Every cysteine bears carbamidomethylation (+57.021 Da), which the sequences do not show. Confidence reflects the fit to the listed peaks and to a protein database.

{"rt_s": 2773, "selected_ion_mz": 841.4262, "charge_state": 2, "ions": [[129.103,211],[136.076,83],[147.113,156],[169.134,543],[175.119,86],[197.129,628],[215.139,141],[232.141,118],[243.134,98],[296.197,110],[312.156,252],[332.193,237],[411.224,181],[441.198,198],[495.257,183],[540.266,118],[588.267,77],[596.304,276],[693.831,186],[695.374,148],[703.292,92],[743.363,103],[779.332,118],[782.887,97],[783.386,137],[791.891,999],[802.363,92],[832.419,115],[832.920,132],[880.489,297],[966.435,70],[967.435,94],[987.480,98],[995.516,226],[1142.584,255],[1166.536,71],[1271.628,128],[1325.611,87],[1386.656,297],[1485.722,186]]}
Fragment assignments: y1+ = 147.113; y3+ = 332.193; y4+ = 495.257; y5+ = 596.304; y6+ = 695.374; y8+ = 880.489; y9+ = 995.516; y10+ = 1142.584; y11+ = 1271.628; y12+ = 1386.656; y12++ = 693.831; y13+ = 1485.722; y13++ = 743.363; y14++ = 791.891; b2+ = 197.129; b3+ = 296.197; b4+ = 411.224; b5+ = 540.266; b7+ = 802.363; b9+ = 987.480; y1-H2O+ = 129.103; y14-H2O++ = 782.887; y14-NH3++ = 783.386; a2+ = 169.134; precursor-H2O++ = 832.419; precursor-NH3++ = 832.920; int PVD = 312.156; int PVDE = 441.198; int PVDEF = 588.267; int PVDEFD = 703.292; immonium Y = 136.076
What it could be: {"VPVDEFDGKVTYGQK": "99%"}
PTMs: none
Calculated mass: 1680.8359 Da
Intensity explained: 89%
Bond coverage: 12 of 14
Residues the ladder does not order: G8-K9, G13-Q14

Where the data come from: organism=Homo sapiens. Sample details: material: bladder tissue; method: LC-MS/MS, Q Exactive HF. For digestion, trypsin was used. Fragmentation was carried out by HCD.